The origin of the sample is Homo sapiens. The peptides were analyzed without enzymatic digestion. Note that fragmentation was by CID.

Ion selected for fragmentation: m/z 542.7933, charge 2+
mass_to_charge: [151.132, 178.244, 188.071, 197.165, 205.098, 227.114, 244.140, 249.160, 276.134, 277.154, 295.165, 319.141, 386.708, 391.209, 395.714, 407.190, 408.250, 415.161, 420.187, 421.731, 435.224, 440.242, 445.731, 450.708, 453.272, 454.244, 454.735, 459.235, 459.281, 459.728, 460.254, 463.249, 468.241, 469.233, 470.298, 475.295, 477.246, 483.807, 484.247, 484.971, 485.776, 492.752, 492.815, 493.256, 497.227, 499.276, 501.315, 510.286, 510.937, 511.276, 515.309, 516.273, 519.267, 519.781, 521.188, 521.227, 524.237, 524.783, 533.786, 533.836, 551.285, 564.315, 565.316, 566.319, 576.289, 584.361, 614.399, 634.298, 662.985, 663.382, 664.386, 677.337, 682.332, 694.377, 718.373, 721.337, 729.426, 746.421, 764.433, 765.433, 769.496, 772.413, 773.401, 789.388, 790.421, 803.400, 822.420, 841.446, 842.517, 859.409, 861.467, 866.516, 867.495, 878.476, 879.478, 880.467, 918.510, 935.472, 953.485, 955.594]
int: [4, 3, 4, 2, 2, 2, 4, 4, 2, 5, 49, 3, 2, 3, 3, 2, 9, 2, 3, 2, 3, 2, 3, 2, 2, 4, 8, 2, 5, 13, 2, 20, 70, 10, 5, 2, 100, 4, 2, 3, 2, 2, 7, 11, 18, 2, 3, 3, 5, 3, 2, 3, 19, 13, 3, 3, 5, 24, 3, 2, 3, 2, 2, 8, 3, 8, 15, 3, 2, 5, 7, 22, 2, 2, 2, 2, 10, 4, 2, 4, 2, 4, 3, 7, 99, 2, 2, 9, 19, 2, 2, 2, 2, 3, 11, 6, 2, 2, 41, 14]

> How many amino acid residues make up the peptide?
Its length is 9 residues.

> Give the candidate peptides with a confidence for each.
SRFQGTLYL (prob. 99%)

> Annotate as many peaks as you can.
mz,ion
227.114,b2-NH3
244.140,b2
276.134,int(FQ)
277.154,y2-H2O
295.165,y2
386.708,b7-H2O++
391.209,b3
395.714,b7++
408.250,y3
435.224,int(GTLY)
468.241,b8-H2O++
477.246,b8++
499.276,y8++
519.267,b4
533.786,prec-H2O++
566.319,y5
576.289,b5
677.337,b6
694.377,y6
772.413,b7-H2O
773.401,b7-NH3
790.421,b7
841.446,y7
935.472,b8-H2O
953.485,b8
Looks chimeric with: KLLDLQVRV/2 at m/z 542.35, with b4 470.298, y4 501.315, y5 614.399, y6 729.426, y8 955.594